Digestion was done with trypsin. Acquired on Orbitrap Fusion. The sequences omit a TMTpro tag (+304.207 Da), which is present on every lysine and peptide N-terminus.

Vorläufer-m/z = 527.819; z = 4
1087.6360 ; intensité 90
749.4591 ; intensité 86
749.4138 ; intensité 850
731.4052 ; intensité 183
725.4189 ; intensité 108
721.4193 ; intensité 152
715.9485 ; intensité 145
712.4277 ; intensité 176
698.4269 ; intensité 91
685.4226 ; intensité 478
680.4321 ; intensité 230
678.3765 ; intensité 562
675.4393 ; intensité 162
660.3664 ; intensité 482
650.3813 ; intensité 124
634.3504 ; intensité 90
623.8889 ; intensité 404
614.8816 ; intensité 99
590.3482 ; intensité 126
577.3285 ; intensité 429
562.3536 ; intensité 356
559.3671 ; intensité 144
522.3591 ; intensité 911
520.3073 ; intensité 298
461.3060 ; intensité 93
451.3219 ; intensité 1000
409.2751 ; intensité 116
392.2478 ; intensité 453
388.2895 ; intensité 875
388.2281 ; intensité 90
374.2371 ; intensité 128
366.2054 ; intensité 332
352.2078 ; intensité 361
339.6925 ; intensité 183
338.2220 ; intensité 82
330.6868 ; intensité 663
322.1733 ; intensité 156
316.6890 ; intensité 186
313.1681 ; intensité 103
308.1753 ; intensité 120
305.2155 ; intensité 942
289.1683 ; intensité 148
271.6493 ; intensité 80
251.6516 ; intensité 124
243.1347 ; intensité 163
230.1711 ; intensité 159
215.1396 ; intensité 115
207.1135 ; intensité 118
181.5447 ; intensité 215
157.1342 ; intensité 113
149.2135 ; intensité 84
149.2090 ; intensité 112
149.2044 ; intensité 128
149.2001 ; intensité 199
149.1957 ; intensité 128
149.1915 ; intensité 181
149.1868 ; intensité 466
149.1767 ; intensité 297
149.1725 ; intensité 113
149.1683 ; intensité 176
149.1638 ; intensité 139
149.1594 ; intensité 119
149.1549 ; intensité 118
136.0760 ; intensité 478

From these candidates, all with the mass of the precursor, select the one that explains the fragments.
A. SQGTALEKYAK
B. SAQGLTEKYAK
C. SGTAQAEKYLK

Candidate A, SQGTALEKYAK.

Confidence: near certain, 99%
Assigned peaks:
136.08	imm. Y
215.14	int. LE-CO
243.13	int. LE
305.22	whole tag
392.25	b1
451.32	y1
520.31	b2
522.36	y2
559.37	y4++
562.35	int. EK
577.33	b3
614.88	y5-H2O++
623.89	y5++
650.38	a4
660.37	b4-H2O
675.44	int. LEK
678.38	b4
680.43	y6++
685.42	y3
712.43	b8++
715.95	y7++
721.42	a5
725.42	int. EKY
731.41	b5-H2O
749.41	b5